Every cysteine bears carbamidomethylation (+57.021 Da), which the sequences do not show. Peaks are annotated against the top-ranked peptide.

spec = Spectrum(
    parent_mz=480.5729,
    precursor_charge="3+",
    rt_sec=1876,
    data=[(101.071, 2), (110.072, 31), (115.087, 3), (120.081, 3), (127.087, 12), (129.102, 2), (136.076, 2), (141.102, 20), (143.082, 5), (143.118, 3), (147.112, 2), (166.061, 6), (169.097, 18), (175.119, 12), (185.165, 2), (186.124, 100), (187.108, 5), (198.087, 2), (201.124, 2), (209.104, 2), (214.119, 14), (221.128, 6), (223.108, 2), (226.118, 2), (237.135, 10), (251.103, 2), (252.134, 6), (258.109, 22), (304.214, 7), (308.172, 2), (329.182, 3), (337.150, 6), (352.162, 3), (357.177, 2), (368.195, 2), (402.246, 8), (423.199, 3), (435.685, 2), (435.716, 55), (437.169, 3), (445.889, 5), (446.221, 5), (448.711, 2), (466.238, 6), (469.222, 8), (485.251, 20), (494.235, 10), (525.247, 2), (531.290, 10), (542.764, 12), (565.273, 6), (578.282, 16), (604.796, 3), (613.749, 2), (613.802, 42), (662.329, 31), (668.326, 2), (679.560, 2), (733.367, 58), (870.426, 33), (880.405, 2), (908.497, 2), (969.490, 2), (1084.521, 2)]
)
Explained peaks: 175.12 [y1+], 402.25 [y3+], 531.29 [y4+], 662.33 [y5+], 733.37 [y6+], 870.43 [y7+], 435.72 [y7++], 969.49 [y8+], 485.25 [y8++], 1084.52 [y9+], 542.76 [y9++], 578.28 [y10++], 613.80 [y11++], 214.12 [b2+], 604.80 [y11-H2O++], 186.12 [a2+], 115.09 [int AA-CO], 143.08 [int AA], 209.10 [int HA], 237.14 [int VH], 258.11 [int EQ], 308.17 [int VHA], 352.16 [int DVH], 357.18 [int EQV], 423.20 [int ADVH], 101.07 [imm Q], 110.07 [imm H]
Sequence: NVAADVHAMEQVR (confidence 99%)
Modifications: none
Elemental formula: C59H98N20O20S
Monoisotopic mass: 1438.6987 Da
Matched intensity: 75%
Protein: Glutamyl-tRNA reductase (hemA, P28463)
Location: 284-296

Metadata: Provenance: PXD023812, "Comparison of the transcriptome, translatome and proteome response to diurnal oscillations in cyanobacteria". Derived from Synechocystis sp. PCC 6803 substr. GT-I. Peptides were produced with trypsin as the protease. Spectra were recorded on Q Exactive HF using HCD fragmentation.